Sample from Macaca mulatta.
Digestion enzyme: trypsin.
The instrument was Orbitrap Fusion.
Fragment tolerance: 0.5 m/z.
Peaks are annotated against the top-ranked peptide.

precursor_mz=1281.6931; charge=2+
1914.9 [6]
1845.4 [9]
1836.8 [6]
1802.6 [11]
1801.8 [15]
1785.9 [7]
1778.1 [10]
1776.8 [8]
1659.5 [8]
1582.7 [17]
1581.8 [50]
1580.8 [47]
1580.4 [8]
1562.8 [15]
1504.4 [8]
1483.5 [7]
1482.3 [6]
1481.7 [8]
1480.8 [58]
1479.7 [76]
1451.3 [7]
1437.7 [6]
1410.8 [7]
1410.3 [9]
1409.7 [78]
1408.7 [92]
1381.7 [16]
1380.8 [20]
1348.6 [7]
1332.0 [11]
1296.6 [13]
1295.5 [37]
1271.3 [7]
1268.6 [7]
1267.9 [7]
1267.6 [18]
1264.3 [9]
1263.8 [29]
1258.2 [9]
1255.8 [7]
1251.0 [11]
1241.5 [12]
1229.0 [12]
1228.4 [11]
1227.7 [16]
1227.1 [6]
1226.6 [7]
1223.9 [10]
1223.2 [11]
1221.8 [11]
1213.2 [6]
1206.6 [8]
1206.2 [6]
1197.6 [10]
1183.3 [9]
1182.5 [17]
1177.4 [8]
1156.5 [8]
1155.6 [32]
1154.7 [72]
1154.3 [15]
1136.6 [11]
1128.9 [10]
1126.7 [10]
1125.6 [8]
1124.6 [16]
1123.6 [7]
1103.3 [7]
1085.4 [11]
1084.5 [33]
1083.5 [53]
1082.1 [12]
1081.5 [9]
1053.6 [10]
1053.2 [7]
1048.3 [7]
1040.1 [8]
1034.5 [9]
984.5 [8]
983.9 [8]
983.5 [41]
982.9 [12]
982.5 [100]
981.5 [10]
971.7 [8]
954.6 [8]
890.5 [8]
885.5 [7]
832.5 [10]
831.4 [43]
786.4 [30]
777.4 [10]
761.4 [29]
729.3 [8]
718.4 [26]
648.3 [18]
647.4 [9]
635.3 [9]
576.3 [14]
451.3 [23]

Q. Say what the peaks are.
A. 451.3 (y(1)) | 648.3 (b(3)) | 729.3 (y(3)) | 761.4 (b(4)) | 786.4 (y(4)) | 885.5 (y(5)) | 982.5 (y(6)) | 1081.5 (b(6)) | 1083.5 (y(7)) | 1084.5 (y(7) 13C) | 1136.6 (y(8)-H2O) | 1154.7 (y(8)) | 1155.6 (y(8) 13C) | 1182.5 (b(7)) | 1183.3 (b(7) 13C) | 1267.6 (y(9)) | 1295.5 (b(8)) | 1296.6 (b(8) 13C) | 1380.8 (y(10)) | 1381.7 (y(10) 13C) | 1408.7 (b(9)) | 1409.7 (b(9) 13C) | 1479.7 (b(10)) | 1480.8 (b(10) 13C) | 1562.8 (b(11)-H2O) | 1580.8 (b(11)) | 1581.8 (b(11) 13C) | 1776.8 (b(13)) | 1801.8 (y(13)) | 1802.6 (y(13) 13C) | 1914.9 (y(14))

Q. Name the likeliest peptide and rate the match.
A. [TMTpro]-TEIIC[Carbamidomethyl]C[Carbamidomethyl]TLIATPVGYDK[TMTpro]
P(correct): 99%